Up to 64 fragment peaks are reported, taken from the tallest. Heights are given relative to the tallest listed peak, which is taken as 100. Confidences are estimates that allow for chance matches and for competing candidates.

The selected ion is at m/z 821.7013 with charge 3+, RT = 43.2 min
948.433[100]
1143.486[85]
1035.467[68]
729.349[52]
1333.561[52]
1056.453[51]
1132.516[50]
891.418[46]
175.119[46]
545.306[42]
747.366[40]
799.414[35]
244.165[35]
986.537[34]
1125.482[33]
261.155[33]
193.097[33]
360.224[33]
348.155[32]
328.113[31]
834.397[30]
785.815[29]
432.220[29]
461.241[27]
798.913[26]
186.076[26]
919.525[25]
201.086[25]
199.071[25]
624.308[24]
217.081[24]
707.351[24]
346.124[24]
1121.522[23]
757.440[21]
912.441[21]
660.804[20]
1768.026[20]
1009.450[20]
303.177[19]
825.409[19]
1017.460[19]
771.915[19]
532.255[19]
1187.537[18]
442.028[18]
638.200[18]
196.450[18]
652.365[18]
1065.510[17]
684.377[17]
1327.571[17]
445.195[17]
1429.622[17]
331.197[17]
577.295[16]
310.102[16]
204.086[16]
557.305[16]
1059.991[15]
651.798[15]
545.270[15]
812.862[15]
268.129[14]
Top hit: [+42.0106]-SSEVQRPDDSPSTSGGSSDIEQR
Match probability: 0.99
Modifications: acetylation on the N-terminus
Chemical formula: C96H155N31O45
Monoisotopic mass: 2462.0793 Da
Error: +1.1 ppm
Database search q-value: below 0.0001
Protein's organism: Sparus aurata
Stretches of unproven order: S1-S2, Q5-R6, P7-D9, P11-S12, S18-D19
Marked peaks:
175.12: y1
303.18: y2
432.22: y3
545.31: y4
747.37: y6
834.40: y7
891.42: y8
948.43: y9
1035.47: y10
660.80: y13 2+
217.08: b2
346.12: b3
445.20: b4
729.35: b6
1056.45: b9
1143.49: b10
1327.57: b12
1017.46: y10-H2O
651.80: y13-H2O 2+
199.07: b2-H2O
328.11: b3-H2O
1125.48: b10-H2O

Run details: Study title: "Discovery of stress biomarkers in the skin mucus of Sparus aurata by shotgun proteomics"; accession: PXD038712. This sample is of Sparus aurata origin. Sample conditions: material: skin mucus; treatment: repeated net-handling. The peptides result from digestion with trypsin. Instrument: Q Exactive.